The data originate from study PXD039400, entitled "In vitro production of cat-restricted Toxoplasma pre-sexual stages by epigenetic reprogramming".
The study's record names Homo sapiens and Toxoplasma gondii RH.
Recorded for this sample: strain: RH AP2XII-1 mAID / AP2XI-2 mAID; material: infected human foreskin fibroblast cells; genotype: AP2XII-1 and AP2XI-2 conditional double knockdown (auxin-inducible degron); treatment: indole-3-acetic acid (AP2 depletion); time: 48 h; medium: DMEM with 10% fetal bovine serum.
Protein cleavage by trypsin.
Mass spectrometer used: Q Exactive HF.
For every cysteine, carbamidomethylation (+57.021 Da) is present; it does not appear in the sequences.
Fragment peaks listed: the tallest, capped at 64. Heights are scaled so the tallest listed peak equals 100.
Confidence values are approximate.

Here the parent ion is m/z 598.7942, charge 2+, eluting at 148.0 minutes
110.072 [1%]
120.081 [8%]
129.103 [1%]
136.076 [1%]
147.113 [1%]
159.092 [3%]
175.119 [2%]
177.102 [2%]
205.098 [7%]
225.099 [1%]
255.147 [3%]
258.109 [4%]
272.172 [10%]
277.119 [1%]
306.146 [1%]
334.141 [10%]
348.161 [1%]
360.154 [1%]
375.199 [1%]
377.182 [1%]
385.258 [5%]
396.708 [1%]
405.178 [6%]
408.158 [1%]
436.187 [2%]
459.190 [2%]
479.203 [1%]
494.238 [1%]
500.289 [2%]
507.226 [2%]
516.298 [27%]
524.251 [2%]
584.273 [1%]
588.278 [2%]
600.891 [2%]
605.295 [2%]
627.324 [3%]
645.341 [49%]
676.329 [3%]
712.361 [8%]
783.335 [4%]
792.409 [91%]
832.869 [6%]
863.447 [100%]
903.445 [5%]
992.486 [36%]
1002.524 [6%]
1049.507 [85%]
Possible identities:
1. FGEAFEMIPR (firm, 99%)
Modified residues: none
Calculated mass: 1195.5696 Da
Precursor error: +3.6 ppm
From protein: CCT-theta (BN1205_035610, A0A125YSE3)
Location: 439-448
Order not fixed by the main ion series: none
Fragment matches: 863.447 = y7+, 792.409 = y6+, 1049.507 = y9+, 645.341 = y5+, 992.486 = y8+, 516.298 = y4+, 272.172 = y2+, 334.141 = b3+, 120.081 = Imm-F, 205.098 = b2+, 405.178 = b4+, 385.258 = y3+, 258.109 = internal GEA, 255.147 = y2-NH3+, 627.324 = y5-H2O+, 175.119 = y1+, 177.102 = a2+, 277.119 = internal FE, 408.158 = internal FEM, 306.146 = a3+, 377.182 = a4+, 396.708 = y6++